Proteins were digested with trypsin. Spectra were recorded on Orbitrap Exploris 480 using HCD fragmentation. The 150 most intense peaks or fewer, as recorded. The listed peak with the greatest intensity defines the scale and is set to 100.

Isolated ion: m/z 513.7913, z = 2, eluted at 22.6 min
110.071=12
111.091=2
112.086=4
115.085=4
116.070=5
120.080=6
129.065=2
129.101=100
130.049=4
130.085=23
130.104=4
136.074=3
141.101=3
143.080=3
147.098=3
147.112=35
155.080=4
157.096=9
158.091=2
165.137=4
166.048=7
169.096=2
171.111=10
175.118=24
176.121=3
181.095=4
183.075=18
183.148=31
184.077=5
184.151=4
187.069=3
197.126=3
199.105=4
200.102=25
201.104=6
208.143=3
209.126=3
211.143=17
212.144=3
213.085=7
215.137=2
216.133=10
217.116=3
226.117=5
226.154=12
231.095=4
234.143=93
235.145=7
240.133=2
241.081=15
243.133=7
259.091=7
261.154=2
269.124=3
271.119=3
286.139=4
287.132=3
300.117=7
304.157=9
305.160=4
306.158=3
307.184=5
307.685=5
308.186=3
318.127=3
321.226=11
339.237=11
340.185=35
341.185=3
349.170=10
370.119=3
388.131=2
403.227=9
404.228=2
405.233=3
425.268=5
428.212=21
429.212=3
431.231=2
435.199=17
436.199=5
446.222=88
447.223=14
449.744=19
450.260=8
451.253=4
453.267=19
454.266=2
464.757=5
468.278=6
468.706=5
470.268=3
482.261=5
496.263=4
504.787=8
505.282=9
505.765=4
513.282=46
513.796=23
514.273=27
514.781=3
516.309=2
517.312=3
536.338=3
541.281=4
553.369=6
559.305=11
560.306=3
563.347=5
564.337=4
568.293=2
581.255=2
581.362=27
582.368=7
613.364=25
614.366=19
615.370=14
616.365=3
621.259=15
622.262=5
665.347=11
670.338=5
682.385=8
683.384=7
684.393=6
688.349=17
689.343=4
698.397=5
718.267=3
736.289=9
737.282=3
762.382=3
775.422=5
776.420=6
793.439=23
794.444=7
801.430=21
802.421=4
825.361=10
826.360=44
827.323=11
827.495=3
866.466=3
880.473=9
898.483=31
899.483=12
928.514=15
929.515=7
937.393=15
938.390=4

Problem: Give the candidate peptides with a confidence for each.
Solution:
1. KPIEIPN[Deamidated]SK (confidence 0.99)

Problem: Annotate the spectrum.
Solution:
y1	147.112
y2	234.143
y3	349.170
y4	446.222
y5	559.305
y6	688.349
y7	801.430
y8	898.483
y8++	449.744
b2	226.154
b3	339.237
b4	468.278
b5	581.362
b7	793.439
b8	880.473
y1-H2O	129.101
y1-NH3	130.085
y2-H2O	216.133
y2-NH3	217.116
y4-H2O	428.212
y6-H2O	670.338
b2-H2O	208.143
b2-NH3	209.126
b3-H2O	321.226
b4-NH3	451.253
b5-H2O	563.347
b5-NH3	564.337
b7-NH3	776.420
a5	553.369
p-H2O++	504.787
p-NH3++	505.282
internal-PI-CO	183.148
internal-PI	211.143
internal-PN[Deamidated]	213.085
internal-IE-CO	215.137
internal-IE	243.133
internal-PN[Deamidated]S	300.117
internal-PIE	340.185
internal-PIEI	453.267
internal-PIEIPN[Deamidated]	665.347
y1-H2O iso1	130.104
internal-PI-CO iso1	184.151
internal-PI iso1	212.144
y2 iso1	235.145
internal-PIE iso1	341.185
y4-H2O iso1	429.212
y4 iso1	447.223
y5 iso1	560.306
b5 iso1	582.368
b7 iso1	794.444
y8 iso1	899.483

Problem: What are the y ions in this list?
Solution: y1, y2, y3, y4, y5, y6, y7 and y8.

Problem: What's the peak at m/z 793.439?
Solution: You are looking at b7 at m/z 793.439, which corresponds to the first 7 residues (KPIEIPN), charge 1+.

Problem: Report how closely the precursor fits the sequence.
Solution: Error -7.5 ppm vs. calculated m/z 513.7951.

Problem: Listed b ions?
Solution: b2, b3, b4, b5, b7 and b8.